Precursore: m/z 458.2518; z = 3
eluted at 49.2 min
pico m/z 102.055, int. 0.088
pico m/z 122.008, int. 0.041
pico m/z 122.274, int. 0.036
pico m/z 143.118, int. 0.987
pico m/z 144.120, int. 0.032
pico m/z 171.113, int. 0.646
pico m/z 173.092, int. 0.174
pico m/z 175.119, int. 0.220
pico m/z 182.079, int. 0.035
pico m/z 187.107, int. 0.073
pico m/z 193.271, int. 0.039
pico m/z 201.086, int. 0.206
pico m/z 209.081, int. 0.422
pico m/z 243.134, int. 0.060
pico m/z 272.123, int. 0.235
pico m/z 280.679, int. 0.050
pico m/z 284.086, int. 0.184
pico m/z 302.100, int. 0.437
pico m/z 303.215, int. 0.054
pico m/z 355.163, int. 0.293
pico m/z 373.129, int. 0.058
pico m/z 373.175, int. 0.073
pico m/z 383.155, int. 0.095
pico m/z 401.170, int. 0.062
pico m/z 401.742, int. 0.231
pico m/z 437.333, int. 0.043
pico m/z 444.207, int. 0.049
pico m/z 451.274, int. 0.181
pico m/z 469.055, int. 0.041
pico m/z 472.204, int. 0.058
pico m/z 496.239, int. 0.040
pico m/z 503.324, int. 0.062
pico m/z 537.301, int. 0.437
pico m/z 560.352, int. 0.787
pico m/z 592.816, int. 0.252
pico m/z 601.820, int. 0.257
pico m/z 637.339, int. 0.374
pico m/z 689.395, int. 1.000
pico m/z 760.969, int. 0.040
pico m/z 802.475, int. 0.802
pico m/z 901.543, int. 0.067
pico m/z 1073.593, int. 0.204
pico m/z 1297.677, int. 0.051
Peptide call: VAEGDVLEGTVKR
Est. probability: 65%
Next best: VAEGDVIEGTVKR [35%]
Neutral mass: 1371.734 Da
What each peak is (first sequence):
689.40	y6
143.12	a2
802.48	y7
560.35	y5
171.11	b2
302.10	internal EGD
537.30	y10(2+)
637.34	y12(2+)
601.82	y11(2+)
592.82	y11-H2O(2+)
272.12	internal GDV
401.74	y7(2+)
175.12	y1
201.09	internal AE
1073.59	y10
284.09	internal EGD-H2O
451.27	y8(2+)
173.09	internal AE-CO
102.06	imm E
901.54	y8
503.32	y4
243.13	internal LE
472.20	b5
303.22	y2
280.68	y5(2+)
444.21	a5
144.12	a2 isotope

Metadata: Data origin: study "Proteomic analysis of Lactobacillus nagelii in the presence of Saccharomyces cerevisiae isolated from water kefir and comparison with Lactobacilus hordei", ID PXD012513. Conditions of this sample: organism: Liquorilactobacillus hordei; strain: TMW 1.1822; material: whole culture cells; treatment: none (single culture); time: 10 hour; medium: water kefir medium. The protein sample was treated with trypsin for digestion. The peptide ions were fragmented by HCD; the mass spectrometer was Q Exactive HF.